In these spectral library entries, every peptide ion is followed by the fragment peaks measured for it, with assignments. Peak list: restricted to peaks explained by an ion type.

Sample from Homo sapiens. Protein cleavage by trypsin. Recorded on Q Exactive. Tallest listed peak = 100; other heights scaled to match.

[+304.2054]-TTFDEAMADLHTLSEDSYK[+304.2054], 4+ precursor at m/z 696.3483
[102.055]=18 = imm E; [104.053]=12 = imm M; [110.072]=59 = imm H;
[136.076]=62 = imm Y; [406.260]=9 = b1; [451.316]=100 = y1;
[507.309]=10 = b2; [614.383]=12 = y2; [654.377]=9 = b3;
[701.416]=7 = y3; [769.404]=20 = b4; [810.383]=6 = b12-H2O²⁺;
[898.443]=15 = b5; [969.483]=15 = b6
Confidence in the match: secure

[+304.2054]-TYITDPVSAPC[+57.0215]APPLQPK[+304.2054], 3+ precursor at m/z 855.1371
[141.102]=7 = int AP-CO; [169.098]=5 = int AP; [183.149]=8 = int PL-CO;
[211.144]=8 = int PL; [230.096]=16 = int PC[+57.0215]-CO; [258.091]=36 = int PC[+57.0215];
[266.150]=26 = int APP; [305.209]=11 = cleaved tag; [308.197]=8 = int PPL;
[329.128]=21 = int APC[+57.0215]; [339.202]=10 = int PLQ; [406.258]=11 = b1;
[436.255]=30 = int PPLQ; [443.787]=4 = y5²⁺; [451.315]=14 = y1;
[492.312]=73 = y6²⁺; [541.327]=6 = a2; [548.368]=100 = y2;
[551.311]=9 = b2-H2O; [569.321]=26 = b2; [654.412]=6 = a3;
[658.415]=5 = y3-H2O; [659.401]=11 = y3-NH3; [682.405]=24 = b3;
[765.441]=10 = b4-H2O; [783.454]=10 = b4; [789.514]=4 = y4;
[880.470]=8 = b5-H2O; [886.564]=14 = y5; [898.479]=76 = b5;
[983.616]=46 = y6; [1094.599]=7 = b7; [1163.622]=7 = b8-H2O;
[1234.661]=5 = b9-H2O; [1252.663]=4 = b9
Confidence in the match: secure

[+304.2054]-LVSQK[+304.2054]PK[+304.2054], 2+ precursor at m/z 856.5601
[305.209]=46 = cleaved tag; [390.299]=15 = a1; [418.293]=100 = b1;
[451.315]=27 = y1; [489.365]=9 = a2; [517.362]=51 = b2;
[530.354]=9 = y2-H2O; [548.367]=83 = y2; [586.381]=4 = b3-H2O;
[604.396]=7 = b3; [732.456]=13 = b4; [1164.746]=12 = b5;
[1195.753]=14 = y5; [1294.819]=14 = y6
Confidence in the match: secure

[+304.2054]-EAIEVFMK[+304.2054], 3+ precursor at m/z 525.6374
[102.055]=23 = imm E; [104.053]=13 = imm M; [305.209]=24 = cleaved tag;
[434.251]=41 = b1; [451.315]=100 = y1; [477.296]=7 = a2;
[505.289]=66 = b2; [582.356]=33 = y2; [590.379]=7 = a3;
[618.372]=32 = b3; [719.420]=7 = a4; [729.421]=15 = y3;
[747.415]=74 = b4; [846.484]=16 = b5
Confidence in the match: secure